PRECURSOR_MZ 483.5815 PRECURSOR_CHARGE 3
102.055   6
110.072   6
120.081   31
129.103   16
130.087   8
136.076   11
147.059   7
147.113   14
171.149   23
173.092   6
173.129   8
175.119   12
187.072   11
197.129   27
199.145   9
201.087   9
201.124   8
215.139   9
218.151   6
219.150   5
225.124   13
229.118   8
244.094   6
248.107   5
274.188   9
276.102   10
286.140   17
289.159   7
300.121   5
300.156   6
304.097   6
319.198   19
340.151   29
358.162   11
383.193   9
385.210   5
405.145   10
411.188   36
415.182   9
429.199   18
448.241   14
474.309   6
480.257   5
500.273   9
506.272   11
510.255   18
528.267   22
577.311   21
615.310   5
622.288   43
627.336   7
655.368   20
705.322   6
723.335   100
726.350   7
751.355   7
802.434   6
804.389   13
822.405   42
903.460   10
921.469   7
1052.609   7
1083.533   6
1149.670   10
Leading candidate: ELDAVVVTC(pam)ETAK
Estimated confidence: strong, 90%
Molecular formula: C61H105N15O23S
Theoretical neutral mass: 1447.7228 Da
Share of listed intensity explained: 69%
Bond coverage: 10 of 12
Organism: Trypanosoma brucei
Precursor neutral mass: 1447.723 Da
Order not fixed by the main ion series: E1-D3
Peaks accounted for:
| m/z | ion |
|---|---|
| 102.055 | a1 |
| 129.103 | y1-H2O |
| 130.087 | y1-NH3 |
| 147.113 | y1 |
| 171.149 | internal-VV-CO |
| 173.092 | internal-TA |
| 187.072 | internal-DA |
| 199.145 | internal-VV |
| 201.124 | y2-NH3 |
| 215.139 | a2 |
| 218.151 | y2 |
| 225.124 | b2-H2O |
| 229.118 | internal-LD |
| 248.107 | internal-TC(pam)-CO |
| 276.102 | internal-TC(pam) |
| 286.140 | internal-DAV |
| 300.156 | internal-LDA |
| 304.097 | internal-C(pam)E |
| 319.198 | y3 |
| 340.151 | b3-H2O |
| 358.162 | b3 |
| 385.210 | internal-DAVV |
| 405.145 | internal-TC(pam)E |
| 411.188 | b4-H2O |
| 429.199 | b4 |
| 448.241 | y4 |
| 500.273 | a5 |
| 510.255 | b5-H2O |
| 528.267 | b5 |
| 622.288 | y5 |
| 627.336 | b6 |
| 705.322 | y6-H2O |
| 723.335 | y6 |
| 804.389 | y7-H2O |
| 822.405 | y7 |
| 903.460 | y8-H2O |
| 921.469 | y8 |

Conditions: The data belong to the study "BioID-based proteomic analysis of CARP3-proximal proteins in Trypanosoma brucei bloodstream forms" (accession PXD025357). Source organism: Trypanosoma brucei. Recorded for this sample: material: cells; time: bloodstream form. Proteins were digested with trypsin. Instrument = Q Exactive. Charge deconvolution was applied to those fragments whose charge was readable.